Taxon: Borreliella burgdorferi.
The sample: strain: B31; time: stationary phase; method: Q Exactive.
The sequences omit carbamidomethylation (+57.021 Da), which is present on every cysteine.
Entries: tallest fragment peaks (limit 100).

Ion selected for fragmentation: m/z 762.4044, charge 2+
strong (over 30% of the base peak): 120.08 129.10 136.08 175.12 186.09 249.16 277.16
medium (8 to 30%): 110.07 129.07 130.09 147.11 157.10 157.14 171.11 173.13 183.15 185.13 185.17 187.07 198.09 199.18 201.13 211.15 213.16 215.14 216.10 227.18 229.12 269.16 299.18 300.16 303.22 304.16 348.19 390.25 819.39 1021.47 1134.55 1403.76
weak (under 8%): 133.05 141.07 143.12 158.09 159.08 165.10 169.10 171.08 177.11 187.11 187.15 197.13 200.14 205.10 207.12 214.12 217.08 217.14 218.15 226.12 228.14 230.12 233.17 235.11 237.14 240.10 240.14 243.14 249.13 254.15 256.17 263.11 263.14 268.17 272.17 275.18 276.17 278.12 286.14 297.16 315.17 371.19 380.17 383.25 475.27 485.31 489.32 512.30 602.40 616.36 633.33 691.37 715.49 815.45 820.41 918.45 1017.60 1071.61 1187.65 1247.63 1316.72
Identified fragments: nothing assigned
First choice: not identified